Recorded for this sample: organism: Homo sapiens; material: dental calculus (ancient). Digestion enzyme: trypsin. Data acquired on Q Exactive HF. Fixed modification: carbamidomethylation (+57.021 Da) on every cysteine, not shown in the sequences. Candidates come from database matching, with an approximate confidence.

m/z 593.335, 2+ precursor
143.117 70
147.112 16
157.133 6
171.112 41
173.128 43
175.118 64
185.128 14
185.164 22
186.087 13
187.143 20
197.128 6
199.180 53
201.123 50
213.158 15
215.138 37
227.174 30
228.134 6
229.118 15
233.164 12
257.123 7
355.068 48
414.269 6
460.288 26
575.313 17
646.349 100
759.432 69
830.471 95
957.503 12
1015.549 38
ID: GIGQAIADTLAR
ID confidence: 0.99
PTMs: none; Formula: C50H88N16O17; Backbone bonds with an ion: 8 of 11; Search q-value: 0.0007; Neutral mass: 1184.655 Da; Order not fixed by the main ion series: G1-I2, T9-A11
Identified fragments:
mz,ion
143.117,a2
157.133,int. AI-28
171.112,b2
175.118,y1
185.128,int. AI
186.087,int. GQ
187.143,int. TL-28
197.128,int. TL-18
215.138,int. TL
228.134,b3
257.123,int. GQA
460.288,y4
575.313,y5
646.349,y6
759.432,y7
830.471,y8
1015.549,y10